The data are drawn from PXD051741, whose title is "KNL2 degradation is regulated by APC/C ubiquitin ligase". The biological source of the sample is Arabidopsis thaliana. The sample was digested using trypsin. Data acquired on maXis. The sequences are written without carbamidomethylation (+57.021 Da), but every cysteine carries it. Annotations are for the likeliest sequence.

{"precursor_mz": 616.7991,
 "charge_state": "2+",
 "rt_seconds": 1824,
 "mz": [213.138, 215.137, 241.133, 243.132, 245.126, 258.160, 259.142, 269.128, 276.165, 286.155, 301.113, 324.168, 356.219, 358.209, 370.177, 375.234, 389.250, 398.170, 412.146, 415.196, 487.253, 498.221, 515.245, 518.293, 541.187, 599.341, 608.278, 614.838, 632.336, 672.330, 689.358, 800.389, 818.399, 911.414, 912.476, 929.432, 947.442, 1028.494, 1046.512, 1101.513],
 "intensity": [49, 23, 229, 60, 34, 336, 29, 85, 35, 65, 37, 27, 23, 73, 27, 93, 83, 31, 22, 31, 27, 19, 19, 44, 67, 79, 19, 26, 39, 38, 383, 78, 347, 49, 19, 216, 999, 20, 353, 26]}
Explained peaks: 215.14: internal IT | 243.13: internal EI | 258.16: a2 | 259.14: y2-NH3 | 276.17: y2 | 286.16: b2 | 301.11: internal EGN | 389.25: y3 | 415.20: b3 | 515.25: y9-NH3++ | 518.29: y4 | 632.34: y5 | 672.33: y6-NH3 | 689.36: y6 | 800.39: y7-H2O | 818.40: y7 | 929.43: y8-H2O | 947.44: y8 | 1028.49: y9-H2O | 1046.51: y9
Putative peptide: WVEEGNEITR (confidence 99%)
PTMs: none; Molecular formula: C53H81N15O19; Calculated monoisotopic mass: 1231.5833 Da; Precursor error: +0.3 ppm; Share of listed intensity explained: 76%; Cleavages seen: 8 of 9; Order not shown by the fragments: T9-R10